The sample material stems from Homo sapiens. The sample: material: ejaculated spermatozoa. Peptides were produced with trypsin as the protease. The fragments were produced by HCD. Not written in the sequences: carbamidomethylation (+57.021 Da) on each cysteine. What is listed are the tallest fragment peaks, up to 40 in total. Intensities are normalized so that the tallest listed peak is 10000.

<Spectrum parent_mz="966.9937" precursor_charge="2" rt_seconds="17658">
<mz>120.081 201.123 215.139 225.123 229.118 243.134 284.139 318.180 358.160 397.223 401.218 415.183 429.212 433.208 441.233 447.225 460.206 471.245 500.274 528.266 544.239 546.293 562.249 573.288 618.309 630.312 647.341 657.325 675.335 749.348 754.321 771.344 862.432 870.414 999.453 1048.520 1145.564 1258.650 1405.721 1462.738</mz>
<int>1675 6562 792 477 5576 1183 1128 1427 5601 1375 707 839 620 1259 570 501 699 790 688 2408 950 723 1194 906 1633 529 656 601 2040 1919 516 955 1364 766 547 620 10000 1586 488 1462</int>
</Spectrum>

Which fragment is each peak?
1145.564 is y9; 201.123 is a2; 358.160 is b3; 229.118 is b2; 528.266 is b5; 675.335 is b6; 749.348 is y6; 120.081 is Imm-F; 618.309 is y5; 1258.650 is y10; 1462.738 is y12; 318.180 is IGF internal; 397.223 is LPW internal; 862.432 is y7; 243.134 is IE internal; 284.139 is PW internal; 771.344 is PWLMNE internal; 573.288 is y9^2+; 215.139 is IE-CO internal; 471.245 is b4; 500.274 is a5; 647.341 is a6; 1048.520 is y8; 657.325 is b6-H2O; 447.225 is EIGF internal; 1405.721 is y11; 225.123 is IE-H2O internal

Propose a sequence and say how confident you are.
DIEIGFLPWLMNEVEK, very strong, 99%